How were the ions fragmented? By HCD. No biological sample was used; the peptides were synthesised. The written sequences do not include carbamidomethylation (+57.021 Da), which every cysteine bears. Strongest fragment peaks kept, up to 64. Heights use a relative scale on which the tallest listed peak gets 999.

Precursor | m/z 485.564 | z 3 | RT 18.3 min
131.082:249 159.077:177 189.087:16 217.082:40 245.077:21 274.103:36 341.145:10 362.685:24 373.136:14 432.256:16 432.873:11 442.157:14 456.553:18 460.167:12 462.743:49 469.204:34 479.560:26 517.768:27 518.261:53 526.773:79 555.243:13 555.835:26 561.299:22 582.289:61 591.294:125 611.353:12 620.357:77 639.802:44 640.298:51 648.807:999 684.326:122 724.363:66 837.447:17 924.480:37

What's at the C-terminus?
Arginine (R)

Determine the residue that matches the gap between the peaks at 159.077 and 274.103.
The match is aspartate (D): gap 115.026, residue mass 115.027.

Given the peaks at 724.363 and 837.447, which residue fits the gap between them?
The gap equals 113.084 and corresponds to leucine or isoleucine (L/I), which has a residue mass of 113.084.

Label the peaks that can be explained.
a2 131.082, b2 159.077, int(DE-28) 217.082, int(DE) 245.077, b3 274.103, y5^2 362.685, int(DEQ) 373.136, y3 432.256, y10^3 432.873, y11^3 456.553, int(DEQS) 460.167, y7^2 462.743, p-18^3 479.560, y8-18^2 517.768, y8-17^2 518.261, y8^2 526.773, y4 561.299, y9-18^2 582.289, y9^2 591.294, y10-18^2 639.802, y10-17^2 640.298, y10^2 648.807, y11^2 684.326, y5 724.363, y6 837.447, y7 924.480

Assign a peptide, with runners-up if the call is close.
SADEQSIYEKER
Reliability: very strong, 99%
Close rivals: none